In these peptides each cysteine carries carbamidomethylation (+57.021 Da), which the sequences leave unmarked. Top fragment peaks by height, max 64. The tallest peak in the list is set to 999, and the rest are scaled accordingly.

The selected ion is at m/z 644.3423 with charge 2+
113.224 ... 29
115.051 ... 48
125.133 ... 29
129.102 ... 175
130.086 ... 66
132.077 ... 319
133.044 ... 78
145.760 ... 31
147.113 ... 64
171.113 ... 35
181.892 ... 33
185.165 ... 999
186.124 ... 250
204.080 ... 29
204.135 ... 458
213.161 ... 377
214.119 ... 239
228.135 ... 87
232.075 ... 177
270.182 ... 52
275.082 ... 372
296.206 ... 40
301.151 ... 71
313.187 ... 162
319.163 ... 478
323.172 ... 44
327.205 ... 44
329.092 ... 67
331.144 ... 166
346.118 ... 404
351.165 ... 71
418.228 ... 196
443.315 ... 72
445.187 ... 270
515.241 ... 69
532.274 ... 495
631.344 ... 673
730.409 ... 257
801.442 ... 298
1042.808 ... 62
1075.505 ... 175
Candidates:
#1 VLNCAVVNVDGK - 0.99
Theoretical neutral mass: 1286.6653 Da
Mass error: +3.7 ppm
Share of listed intensity explained: 90%
Bond coverage: 10 of 11
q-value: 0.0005
Protein match: Large ribosomal subunit protein uL23 (rplW, A0AA87NTN3)
Fragment annotation:
  129.102 y1-H2O
  130.086 y1-NH3
  133.044 imm C(cam)
  147.113 y1
  171.113 int(AV)
  185.165 a2
  186.124 y2-H2O
  204.080 int(CA-CO)
  204.135 y2
  213.161 b2
  214.119 int(VN)
  228.135 int(LN)
  232.075 int(CA)
  270.182 int(AVV)
  275.082 int(NC)
  301.151 y3-H2O
  313.187 int(VVN)
  319.163 y3
  327.205 b3
  331.144 int(CAV)
  346.118 int(NCA)
  418.228 y4
  445.187 int(NCAV)
  515.241 y5-NH3
  532.274 y5
  631.344 y6
  730.409 y7
  801.442 y8
  1075.505 y10

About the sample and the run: Recorded for this sample: material: cell pellet. Proteolysis was carried out with trypsin. Acquisition was done on Q Exactive.